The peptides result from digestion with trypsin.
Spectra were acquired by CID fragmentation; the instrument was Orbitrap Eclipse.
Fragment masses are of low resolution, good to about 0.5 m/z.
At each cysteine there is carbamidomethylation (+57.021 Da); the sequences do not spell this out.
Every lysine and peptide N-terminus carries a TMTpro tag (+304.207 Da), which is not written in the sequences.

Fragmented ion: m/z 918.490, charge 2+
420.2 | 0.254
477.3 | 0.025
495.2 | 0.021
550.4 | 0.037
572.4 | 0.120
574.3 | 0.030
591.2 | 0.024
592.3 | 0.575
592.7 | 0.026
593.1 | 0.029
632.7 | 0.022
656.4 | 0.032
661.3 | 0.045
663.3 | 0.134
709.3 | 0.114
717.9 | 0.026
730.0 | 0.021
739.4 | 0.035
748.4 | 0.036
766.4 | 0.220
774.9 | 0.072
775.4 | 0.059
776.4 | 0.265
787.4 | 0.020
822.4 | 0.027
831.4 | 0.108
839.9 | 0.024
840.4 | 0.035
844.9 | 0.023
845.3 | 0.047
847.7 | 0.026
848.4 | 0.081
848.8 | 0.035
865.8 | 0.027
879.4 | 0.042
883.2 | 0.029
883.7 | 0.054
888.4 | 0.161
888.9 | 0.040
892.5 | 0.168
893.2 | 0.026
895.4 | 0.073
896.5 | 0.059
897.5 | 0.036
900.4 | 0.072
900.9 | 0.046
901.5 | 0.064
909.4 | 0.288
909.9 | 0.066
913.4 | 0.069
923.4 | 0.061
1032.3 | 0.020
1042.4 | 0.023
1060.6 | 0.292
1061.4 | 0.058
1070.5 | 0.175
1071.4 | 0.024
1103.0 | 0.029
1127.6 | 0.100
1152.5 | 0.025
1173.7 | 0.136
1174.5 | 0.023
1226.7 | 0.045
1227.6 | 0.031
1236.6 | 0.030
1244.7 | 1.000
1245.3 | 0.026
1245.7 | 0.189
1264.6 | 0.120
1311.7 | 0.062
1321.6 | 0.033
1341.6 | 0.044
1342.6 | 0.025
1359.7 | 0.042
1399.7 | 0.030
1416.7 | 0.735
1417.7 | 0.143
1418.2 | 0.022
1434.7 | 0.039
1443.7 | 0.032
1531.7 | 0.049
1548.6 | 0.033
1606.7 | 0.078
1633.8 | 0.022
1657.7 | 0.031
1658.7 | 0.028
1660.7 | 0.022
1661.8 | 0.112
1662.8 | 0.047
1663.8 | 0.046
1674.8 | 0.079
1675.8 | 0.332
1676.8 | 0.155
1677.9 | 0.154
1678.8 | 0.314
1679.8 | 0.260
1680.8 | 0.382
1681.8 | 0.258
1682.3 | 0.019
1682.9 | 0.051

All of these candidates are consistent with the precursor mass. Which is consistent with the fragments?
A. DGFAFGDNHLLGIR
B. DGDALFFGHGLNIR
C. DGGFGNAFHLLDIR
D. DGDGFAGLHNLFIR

B. How many b and y ions match? 10 for A, 27 for B, 14 for C and 12 for D.

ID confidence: 99%
Annotated peaks: 1244.7 is y11; 1416.7 is y13; 592.3 is b3; 1060.6 is y9; 909.4 is precursor-H2O++; 776.4 is b5; 420.2 is b1; 766.4 is y7; 1070.5 is b7; 1417.7 is y13 M+1; 1173.7 is y10; 663.3 is b4; 1264.6 is b9; 572.4 is y5; 709.3 is y6; 1661.8 is b13; 831.4 is b13++; 1127.6 is b8; 913.4 is y8; 923.4 is b6; 1061.4 is y9 M+1; 1531.7 is b12-NH3; 1662.8 is b13 M+1; 1226.7 is y11-H2O; 1341.6 is y12-H2O; 1359.7 is y12; 1434.7 is b11; 1321.6 is b10; 574.3 is b3-H2O; 1236.6 is a9; 1399.7 is y13-NH3; 477.3 is b2; 1071.4 is b7 M+1; 1174.5 is y10 M+1; 1633.8 is a13